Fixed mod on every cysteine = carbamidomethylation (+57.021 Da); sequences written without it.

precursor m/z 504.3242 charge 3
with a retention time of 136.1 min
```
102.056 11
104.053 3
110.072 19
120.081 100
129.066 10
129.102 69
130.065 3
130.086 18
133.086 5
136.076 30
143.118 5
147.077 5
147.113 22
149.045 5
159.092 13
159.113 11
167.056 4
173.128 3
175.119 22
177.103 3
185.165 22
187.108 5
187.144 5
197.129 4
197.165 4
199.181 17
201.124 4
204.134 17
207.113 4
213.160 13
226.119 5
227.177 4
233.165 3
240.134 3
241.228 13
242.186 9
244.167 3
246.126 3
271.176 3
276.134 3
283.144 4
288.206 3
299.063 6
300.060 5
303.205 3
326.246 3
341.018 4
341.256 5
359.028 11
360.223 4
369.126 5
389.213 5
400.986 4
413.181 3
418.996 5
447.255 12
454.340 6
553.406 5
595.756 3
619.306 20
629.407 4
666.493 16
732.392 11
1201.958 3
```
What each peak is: 129.102 y1-H2O | 147.113 y1 | 185.165 a2 | 619.306 y7 | 130.086 y1-NH3 | 204.134 y2 | 666.493 b6 | 213.160 b2 | 447.255 y5 | 732.392 y8 | 454.340 b4 | 553.406 b5 | 187.108 y2-NH3 | 341.256 internal LKV | 360.223 y4 | 326.246 b3 | 303.205 y3
Sequences that fit:
1. VLLKVIILGDSGVGK [0.99]
Elemental formula: C70H127N17O19 | Theoretical neutral mass: 1509.9494 Da | Share of listed intensity explained: 38% | Cleavages seen: 12 of 14 | Protein match: Ras-related protein Rab-7a (RAB7A, P51149) | Residues: 7-21

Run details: The origin of the sample is Homo sapiens. Recorded for this sample: material: primary fibroblasts; treatment: untreated control; extract: cytoplasmic fraction; method: LC-MS/MS data-dependent, Q Exactive, label-free. Digestion of the proteins employed trypsin. The technique used to fragment the peptides was HCD.